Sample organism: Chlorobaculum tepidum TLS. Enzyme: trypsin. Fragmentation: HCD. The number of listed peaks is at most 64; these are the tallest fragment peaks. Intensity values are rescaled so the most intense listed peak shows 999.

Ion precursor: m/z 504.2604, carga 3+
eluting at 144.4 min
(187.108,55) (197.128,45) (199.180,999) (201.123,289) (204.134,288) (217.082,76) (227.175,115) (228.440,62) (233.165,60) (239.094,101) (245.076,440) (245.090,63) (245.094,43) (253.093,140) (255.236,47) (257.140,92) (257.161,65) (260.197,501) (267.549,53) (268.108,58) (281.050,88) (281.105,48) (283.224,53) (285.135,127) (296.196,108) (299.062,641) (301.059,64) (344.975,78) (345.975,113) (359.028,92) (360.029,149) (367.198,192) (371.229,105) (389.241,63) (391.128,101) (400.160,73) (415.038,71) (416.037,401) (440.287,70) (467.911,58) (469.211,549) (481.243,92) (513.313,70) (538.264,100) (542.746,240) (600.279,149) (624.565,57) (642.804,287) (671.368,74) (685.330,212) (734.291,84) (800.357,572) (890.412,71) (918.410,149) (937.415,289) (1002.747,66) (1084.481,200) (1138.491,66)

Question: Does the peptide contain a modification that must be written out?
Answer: No, none.

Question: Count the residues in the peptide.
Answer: The peptide has 13 residues.

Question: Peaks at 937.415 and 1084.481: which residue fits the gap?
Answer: Peak-to-peak difference 147.066; matches phenylalanine (F), residue mass 147.068.

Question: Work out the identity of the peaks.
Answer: 187.108 = y2-17, 199.180 = a2, 201.123 = internal IS, 204.134 = y2, 227.175 = b2, 253.093 = internal HD, 257.140 = internal FH-28, 285.135 = internal FH, 296.196 = b3-18, 367.198 = y3, 400.160 = internal FHD, 469.211 = y8(2+), 481.243 = y4, 538.264 = y5, 542.746 = y9(2+), 642.804 = y11(2+), 685.330 = y6, 800.357 = y7, 937.415 = y8, 1084.481 = y9

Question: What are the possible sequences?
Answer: LISLFHDFGNYGK
Match confidence: firm

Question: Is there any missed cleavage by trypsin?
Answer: Count: 0.

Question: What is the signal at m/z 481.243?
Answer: m/z 481.243 is y4: the last 4 residues (NYGK), charge 1+.

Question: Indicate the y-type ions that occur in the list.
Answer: y2, y3, y4, y5, y6, y7, y8, y9 and y11.

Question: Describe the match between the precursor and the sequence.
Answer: We calculate m/z 504.2611, so the error is -1.5 ppm.